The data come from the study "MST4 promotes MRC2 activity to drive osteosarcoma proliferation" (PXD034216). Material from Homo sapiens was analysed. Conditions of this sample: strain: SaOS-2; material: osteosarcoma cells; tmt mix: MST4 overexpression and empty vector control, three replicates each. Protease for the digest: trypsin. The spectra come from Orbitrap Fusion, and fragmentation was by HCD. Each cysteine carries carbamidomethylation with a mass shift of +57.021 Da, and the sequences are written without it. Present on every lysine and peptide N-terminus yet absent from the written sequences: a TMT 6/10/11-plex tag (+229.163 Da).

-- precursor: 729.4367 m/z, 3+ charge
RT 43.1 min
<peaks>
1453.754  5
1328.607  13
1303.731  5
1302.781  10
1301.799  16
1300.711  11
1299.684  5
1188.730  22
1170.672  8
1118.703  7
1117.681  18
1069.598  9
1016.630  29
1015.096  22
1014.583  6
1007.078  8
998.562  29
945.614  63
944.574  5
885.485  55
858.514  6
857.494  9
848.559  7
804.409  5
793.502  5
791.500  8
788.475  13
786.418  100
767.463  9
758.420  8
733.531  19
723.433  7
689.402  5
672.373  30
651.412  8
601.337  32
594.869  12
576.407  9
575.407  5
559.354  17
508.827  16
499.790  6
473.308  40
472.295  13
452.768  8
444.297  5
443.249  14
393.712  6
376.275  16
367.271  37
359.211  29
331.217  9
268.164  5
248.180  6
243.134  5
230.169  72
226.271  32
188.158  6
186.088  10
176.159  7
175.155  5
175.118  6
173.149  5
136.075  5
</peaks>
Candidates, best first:
1. ELEANVLATAPDKK - 99%
Modified residues: only the fixed ones; Formula: C89[13C]12H171N20[15N]3O29; Calculated mass: 2185.2927 Da; Precursor mass error: -2.0 ppm; Share of listed intensity explained: 69%; Cleavages seen: 13 of 13; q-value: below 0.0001; Taxon: Homo sapiens; Precursor neutral mass: 2185.288 Da; Stretches of unproven order: none
Assigned peaks:
- y1, 376.275
- y2, 733.531
- y2++, 367.271
- y3, 848.559
- y4, 945.614
- y4++, 473.308
- y5++, 508.827
- y6, 1117.681
- y6++, 559.354
- y7, 1188.730
- y7++, 594.869
- y8++, 651.412
- b1, 359.211
- b2, 472.295
- b3, 601.337
- b4, 672.373
- b5, 786.418
- b6, 885.485
- b7, 998.562
- b8, 1069.598
- b12, 1453.754
- a1, 331.217
- a2, 444.297
- a5, 758.420
- a6, 857.494
- parent-H2O+++, 723.433
- internal-AN, 186.088
- internal-LE, 243.134
- whole tag, 230.169